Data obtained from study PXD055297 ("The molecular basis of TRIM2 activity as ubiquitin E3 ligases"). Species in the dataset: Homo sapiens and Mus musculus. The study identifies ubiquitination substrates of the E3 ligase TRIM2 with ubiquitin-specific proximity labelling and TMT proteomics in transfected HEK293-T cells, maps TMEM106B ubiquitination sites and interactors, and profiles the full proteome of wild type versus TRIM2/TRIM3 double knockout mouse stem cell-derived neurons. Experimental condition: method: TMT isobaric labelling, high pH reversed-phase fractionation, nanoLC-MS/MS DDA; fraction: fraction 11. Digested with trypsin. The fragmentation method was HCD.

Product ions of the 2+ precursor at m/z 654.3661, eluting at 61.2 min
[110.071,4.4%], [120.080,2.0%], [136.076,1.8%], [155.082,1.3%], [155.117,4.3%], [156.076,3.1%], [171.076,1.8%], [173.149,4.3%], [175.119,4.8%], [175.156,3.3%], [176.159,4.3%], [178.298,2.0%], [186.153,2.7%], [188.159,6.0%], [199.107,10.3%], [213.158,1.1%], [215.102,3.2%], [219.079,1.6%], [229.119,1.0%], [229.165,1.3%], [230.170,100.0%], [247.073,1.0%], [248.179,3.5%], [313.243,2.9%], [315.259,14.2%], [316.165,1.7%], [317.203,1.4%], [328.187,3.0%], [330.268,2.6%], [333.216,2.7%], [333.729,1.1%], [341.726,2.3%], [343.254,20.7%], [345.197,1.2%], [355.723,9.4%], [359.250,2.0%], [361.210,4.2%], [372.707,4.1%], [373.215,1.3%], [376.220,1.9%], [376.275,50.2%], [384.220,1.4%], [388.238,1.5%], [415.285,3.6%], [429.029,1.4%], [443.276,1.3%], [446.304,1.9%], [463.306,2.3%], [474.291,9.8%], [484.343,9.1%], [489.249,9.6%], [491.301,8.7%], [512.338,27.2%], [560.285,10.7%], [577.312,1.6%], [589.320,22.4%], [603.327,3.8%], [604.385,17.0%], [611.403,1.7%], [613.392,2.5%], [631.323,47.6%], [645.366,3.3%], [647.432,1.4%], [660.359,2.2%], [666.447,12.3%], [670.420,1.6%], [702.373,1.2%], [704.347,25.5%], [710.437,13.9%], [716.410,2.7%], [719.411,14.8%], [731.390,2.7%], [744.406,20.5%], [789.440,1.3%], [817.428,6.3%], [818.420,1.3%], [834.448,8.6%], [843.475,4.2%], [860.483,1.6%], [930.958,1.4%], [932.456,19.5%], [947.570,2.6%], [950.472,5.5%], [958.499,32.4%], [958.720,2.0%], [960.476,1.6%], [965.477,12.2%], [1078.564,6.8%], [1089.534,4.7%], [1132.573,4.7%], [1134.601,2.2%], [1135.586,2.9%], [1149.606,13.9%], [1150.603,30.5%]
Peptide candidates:
1. (tmt)-LMDDLDK(tmt): high, 99%
Formula: C51[13C]8H100N10[15N]2O18S
Calculated monoisotopic mass: 1306.7208 Da
Error: -2.4 ppm
Intensity explained: 44%
Bond coverage: 6 of 6
Neutral mass: 1306.718 Da
Order taken from the database: none
Fragment ions:
- 230.170: tag ion
- 315.259: a1
- 343.254: b1
- 359.250: y1-17
- 376.275: y1
- 474.291: b2
- 491.301: y2
- 589.320: b3
- 604.385: y3
- 645.366: prec-18^2
- 704.347: b4
- 719.411: y4
- 789.440: a5
- 817.428: b5
- 932.456: b6
- 965.477: y6